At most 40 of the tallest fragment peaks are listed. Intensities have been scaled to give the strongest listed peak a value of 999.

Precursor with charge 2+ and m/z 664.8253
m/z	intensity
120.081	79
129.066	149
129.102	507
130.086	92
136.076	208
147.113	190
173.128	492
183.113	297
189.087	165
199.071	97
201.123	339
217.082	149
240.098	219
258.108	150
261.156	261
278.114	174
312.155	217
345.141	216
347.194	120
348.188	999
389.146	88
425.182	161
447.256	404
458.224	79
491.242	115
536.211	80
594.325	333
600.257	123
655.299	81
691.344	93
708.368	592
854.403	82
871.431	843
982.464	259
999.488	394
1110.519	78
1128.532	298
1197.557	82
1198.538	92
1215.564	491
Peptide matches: {"LSEQYNFVSNK": 0.99}
Modifications: none; Monoisotopic mass: 1327.6408 Da; Precursor mass error: -3.6 ppm; Matched intensity: 94%; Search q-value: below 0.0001; Protein match: Conserved oligomeric Golgi complex subunit 3 (LOC113496363, A0A7E5VSN1); Location: 124-134; Species: Trichoplusia ni
Assigned peaks: 120.08 (imm. F) | 129.10 (y1-18) | 130.09 (y1-17) | 136.08 (imm. Y) | 147.11 (y1) | 173.13 (a2) | 183.11 (b2-18) | 189.09 (internal-SE-28) | 199.07 (internal-SE-18) | 201.12 (b2) | 217.08 (internal-SE) | 240.10 (internal-EQ-18) | 258.11 (internal-EQ) | 261.16 (y2) | 278.11 (internal-YN) | 312.16 (b3-18) | 345.14 (internal-SEQ) | 348.19 (y3) | 425.18 (internal-YNF) | 447.26 (y4) | 458.22 (b4) | 491.24 (y8-18^2) | 594.33 (y5) | 691.34 (y6-17) | 708.37 (y6) | 854.40 (y7-17) | 871.43 (y7) | 982.46 (y8-17) | 999.49 (y8) | 1110.52 (y9-18) | 1128.53 (y9) | 1197.56 (y10-18) | 1198.54 (y10-17) | 1215.56 (y10)

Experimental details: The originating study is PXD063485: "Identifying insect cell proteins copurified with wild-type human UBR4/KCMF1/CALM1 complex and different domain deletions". Source organism: Trichoplusia ni. The sample: strain: High Five cells; material: purified recombinant human UBR4/KCMF1/CALM1 complex with copurified insect proteins; extract: HisTrap affinity and size-exclusion purification. Digestion was done with trypsin. Instrument: Orbitrap Exploris 480 (fragmentation by HCD).